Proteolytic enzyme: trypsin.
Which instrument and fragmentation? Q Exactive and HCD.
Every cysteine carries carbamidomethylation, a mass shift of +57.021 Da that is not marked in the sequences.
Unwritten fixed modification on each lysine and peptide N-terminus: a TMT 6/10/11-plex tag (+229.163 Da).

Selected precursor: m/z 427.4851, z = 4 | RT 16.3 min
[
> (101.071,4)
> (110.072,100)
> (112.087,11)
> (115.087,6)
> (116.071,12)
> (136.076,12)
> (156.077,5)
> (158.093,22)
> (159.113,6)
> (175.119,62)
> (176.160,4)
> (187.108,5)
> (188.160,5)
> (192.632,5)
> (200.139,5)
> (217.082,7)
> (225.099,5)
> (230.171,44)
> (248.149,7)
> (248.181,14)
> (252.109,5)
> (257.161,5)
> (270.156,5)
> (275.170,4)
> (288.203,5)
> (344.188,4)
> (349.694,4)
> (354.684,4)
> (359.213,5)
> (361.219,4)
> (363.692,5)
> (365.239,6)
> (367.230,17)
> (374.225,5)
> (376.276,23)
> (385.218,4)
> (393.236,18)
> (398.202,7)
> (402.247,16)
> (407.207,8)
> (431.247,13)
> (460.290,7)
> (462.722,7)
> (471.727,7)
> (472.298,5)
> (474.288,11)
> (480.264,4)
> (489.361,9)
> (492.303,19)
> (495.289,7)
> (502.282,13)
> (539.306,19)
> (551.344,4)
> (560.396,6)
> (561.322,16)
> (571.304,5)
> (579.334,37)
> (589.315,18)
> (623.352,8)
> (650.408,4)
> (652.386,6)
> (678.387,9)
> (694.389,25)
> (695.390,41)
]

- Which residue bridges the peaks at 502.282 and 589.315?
  The two peaks differ by 87.033; this matches serine (S), residue mass 87.032.

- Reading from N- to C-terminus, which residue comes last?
  Residue: arginine (R).

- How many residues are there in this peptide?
  Residue count: 14.

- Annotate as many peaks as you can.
  y1 (175.119), y2 (288.203), y3 (402.247), y4 (539.306), y4++ (270.156), y5 (652.386), b2 (374.225), b3 (431.247), b4 (502.282), b5 (589.315), b6++ (363.692), b7++ (407.207), b8++ (471.727), y1-NH3 (158.093), y3-NH3 (385.218), b5-H2O (571.304), b6-H2O++ (354.684), b7-H2O++ (398.202), b8-H2O++ (462.722), a4 (474.288), a5 (561.322), internal SE (217.082), internal SH (225.099), internal HN (252.109), H immonium (110.072), R-NH3 immonium (112.087), whole tag (230.171)

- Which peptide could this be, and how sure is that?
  {"SGGASHSELIHNLR": 0.99}

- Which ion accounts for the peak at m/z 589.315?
  That's b5 at m/z 589.315, in other words the first 5 residues (SGGAS), charge 1+.

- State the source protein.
  Protein-L-isoaspartate(D-aspartate) O-methyltransferase (PCMT1, P22061), residues 5 to 18.

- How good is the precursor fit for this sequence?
  That is an error of +2.9 ppm, since the calculated m/z is 427.4838.